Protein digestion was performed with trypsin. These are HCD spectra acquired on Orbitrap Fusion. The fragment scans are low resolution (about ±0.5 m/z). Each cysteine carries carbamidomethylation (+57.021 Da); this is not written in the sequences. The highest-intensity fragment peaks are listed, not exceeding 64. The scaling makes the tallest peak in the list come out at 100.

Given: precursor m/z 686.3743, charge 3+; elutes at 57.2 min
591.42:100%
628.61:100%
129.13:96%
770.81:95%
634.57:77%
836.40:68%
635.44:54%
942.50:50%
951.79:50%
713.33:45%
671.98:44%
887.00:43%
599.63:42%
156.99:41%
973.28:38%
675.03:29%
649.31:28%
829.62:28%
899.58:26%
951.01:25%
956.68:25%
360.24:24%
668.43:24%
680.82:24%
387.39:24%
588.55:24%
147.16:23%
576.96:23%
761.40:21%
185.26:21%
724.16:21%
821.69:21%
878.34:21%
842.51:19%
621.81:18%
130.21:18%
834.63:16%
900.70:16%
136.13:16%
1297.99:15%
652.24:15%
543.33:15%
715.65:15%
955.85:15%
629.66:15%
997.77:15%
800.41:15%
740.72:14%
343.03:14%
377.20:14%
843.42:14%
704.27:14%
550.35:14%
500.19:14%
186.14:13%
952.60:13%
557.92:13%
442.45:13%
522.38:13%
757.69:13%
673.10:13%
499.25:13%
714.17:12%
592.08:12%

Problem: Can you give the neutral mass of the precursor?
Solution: M = (m/z − 1.00728) × 3 = 2056.101 Da.

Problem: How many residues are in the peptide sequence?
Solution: 19 amino acid residues.

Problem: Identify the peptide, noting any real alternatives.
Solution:
- GVETMDKVISGIRPEANLK	secure, 99%

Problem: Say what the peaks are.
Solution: a2 or y1-H2O 129.13, y1 147.16, b2 156.99, y9^2+ 499.25, b5-H2O 500.19, b11-H2O^2+ 550.35, y15^3+ 557.92, y16^3+ 591.42, y11^2+ 599.63, y17^3+ 634.57, y12^2+ 649.31, y13^2+ 713.33, b7 or y14-H2O^2+ 761.40, y14^2+ 770.81, y15^2+ 836.40, b16^2+ 842.51, b17^2+ 899.58, y17^2+ 951.01, b18^2+ 955.85, b9 973.28

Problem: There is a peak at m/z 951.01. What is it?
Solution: The peak at m/z 951.01 belongs to y17^2+, i.e. the last 17 residues (ETMDKVISGIRPEANLK), charge 2+.